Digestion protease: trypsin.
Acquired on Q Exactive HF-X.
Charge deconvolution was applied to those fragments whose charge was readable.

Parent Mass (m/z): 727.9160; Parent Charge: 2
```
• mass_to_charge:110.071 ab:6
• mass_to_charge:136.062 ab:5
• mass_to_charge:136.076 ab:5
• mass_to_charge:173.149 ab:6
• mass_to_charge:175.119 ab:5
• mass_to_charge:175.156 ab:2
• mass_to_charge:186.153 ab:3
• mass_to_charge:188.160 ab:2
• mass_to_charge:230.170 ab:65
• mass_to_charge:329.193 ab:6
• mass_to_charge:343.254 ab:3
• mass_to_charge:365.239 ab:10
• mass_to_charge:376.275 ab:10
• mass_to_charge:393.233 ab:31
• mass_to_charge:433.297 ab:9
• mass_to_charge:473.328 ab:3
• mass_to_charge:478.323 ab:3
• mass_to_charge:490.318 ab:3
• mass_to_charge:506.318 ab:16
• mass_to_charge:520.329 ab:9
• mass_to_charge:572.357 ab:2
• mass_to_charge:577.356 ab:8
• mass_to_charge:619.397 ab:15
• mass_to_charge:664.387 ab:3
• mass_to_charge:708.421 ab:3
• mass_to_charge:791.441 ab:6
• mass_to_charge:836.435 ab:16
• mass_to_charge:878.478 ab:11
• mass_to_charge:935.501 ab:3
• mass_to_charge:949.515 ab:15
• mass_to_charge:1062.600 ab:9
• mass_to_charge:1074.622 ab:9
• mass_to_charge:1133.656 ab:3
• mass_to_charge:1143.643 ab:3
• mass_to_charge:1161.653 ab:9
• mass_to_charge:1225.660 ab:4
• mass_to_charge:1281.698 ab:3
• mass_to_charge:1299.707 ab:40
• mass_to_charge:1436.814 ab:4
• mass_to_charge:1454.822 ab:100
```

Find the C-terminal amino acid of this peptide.
Lysine, symbol K.

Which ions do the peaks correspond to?
376.275 is y1 +K[TMT6plex], 433.297 is y2 +G, 520.329 is y3 +S, 619.397 is y4 +V, 791.441 is y6 +GD, 878.478 is y7 +S, 949.515 is y8 +A, 1062.600 is y9 +I, 393.233 is b1 +[TMT6plex]-Y, 506.318 is b2 +I, 577.356 is b3 +A, 664.387 is b4 +S, 836.435 is b6 +GD, 935.501 is b7 +V, 365.239 is a1, 478.323 is a2, 1454.822 is p, 136.076 is immonium Y, 230.170 is intact tag

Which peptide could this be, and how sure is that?
[TMT6plex]-YIASGDVSGK[TMT6plex] (0.99)

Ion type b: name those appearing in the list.
b1, b2, b3, b4, b6 and b7.

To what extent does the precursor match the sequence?
That is an error of -0.5 ppm, since the calculated m/z is 727.9164.

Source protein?
WD repeat-containing protein 1 (WDR1, O75083), residues 72 to 81.